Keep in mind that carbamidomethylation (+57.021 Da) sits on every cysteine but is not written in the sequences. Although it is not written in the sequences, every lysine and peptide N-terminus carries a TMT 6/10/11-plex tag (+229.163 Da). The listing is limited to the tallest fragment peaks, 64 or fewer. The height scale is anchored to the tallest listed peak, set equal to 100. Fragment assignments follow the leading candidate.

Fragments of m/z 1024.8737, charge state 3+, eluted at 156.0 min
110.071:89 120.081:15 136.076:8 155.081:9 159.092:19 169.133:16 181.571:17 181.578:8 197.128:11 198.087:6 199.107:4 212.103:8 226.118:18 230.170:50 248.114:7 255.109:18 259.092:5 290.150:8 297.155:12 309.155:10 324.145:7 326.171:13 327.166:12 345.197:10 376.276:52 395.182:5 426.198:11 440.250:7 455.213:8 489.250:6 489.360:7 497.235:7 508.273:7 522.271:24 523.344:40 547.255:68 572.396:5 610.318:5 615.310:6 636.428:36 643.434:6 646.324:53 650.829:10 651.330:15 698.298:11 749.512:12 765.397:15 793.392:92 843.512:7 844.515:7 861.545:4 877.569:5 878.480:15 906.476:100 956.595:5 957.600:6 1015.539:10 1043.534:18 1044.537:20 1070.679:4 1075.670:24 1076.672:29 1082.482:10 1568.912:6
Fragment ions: 906.476 b6, 793.392 b5, 110.071 imm(H), 547.255 b3, 646.324 b4, 376.276 y1, 230.170 tag ion, 523.344 y2, 636.428 y3, 1076.672 y7 isotope, 522.271 b7++, 1075.670 y7, 1044.537 b7 isotope, 159.092 imm(W), 1043.534 b7, 169.133 internal PV-CO, 765.397 a5, 878.480 a6, 651.330 b9++ isotope, 120.081 imm(F), 326.171 internal PVE, 749.512 y4, 327.166 internal PTQ, 197.128 internal PV, 1015.539 y16++, 309.155 internal PTQ-H2O, 650.829 b9++, 345.197 b1, 455.213 internal PVEE, 440.250 internal PTQI, 324.145 internal HW, 615.310 b8++, 259.092 internal EE, 395.182 internal HWA, 877.569 y5, 199.107 internal PT
Sequence: DSDVFLHWAPVEEAGDPTQILFK (prob. 99%)
PTMs: only the fixed ones
Chemical formula: C137[13C]8H216N30[15N]2O41
Theoretical neutral mass: 3071.6010 Da
Mass error: -0.6 ppm
Intensity explained: 80%
Cleavages seen: 14 of 22
Measured neutral mass: 3071.599 Da

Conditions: The sample comes from Mus musculus. Sample details: strain: C57BL/6J background; material: hippocampus; time: postnatal day 20; extract: total proteome (phospho-enrichment flow-through), high-pH reversed-phase fraction; tmt mix: 5 control and 5 Ndr1/2 double knockout hippocampi; fraction: high-pH fraction 4. Cleaved with trypsin. Fragmentation: HCD; instrument: Orbitrap Eclipse.